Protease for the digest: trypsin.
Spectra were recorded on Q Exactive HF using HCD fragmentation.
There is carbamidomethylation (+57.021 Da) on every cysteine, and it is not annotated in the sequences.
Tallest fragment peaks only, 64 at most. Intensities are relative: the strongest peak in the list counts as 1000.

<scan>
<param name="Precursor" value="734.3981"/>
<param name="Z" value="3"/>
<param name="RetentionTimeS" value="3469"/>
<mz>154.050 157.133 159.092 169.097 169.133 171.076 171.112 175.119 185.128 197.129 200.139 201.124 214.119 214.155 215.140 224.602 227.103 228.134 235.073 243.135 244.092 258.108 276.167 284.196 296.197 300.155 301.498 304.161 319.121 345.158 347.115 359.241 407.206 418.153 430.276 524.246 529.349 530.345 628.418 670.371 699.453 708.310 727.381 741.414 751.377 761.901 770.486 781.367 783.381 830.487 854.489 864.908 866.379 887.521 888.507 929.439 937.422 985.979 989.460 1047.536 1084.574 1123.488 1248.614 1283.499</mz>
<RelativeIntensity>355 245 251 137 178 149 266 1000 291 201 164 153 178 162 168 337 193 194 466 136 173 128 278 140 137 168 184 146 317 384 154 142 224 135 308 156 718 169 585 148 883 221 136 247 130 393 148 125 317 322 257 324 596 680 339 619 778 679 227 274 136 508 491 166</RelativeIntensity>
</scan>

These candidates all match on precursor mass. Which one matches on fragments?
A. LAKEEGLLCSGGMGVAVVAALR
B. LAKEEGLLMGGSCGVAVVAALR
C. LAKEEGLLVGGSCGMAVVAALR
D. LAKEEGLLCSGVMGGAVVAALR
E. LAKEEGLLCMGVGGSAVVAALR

C

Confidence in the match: 99%
What each peak is:
| m/z | ion |
|---|---|
| 157.133 | a2 |
| 175.119 | y1 |
| 185.128 | b2 |
| 214.119 | internal-VGG |
| 284.196 | internal-GLL |
| 296.197 | b3-17 |
| 300.155 | internal-EGL |
| 359.241 | y3 |
| 430.276 | y4 |
| 529.349 | y5 |
| 628.418 | y6 |
| 699.453 | y7 |
| 741.414 | b7 |
| 830.487 | y8 |
| 854.489 | b8 |
| 887.521 | y9 |
| 1047.536 | y10 |
| 1248.614 | y13 |
Probably co-isolated: ALCWASAWDMTR (2+), giving y2 276.167, b3 345.158, y3 407.206, y5 708.310, y7 866.379, y8 937.422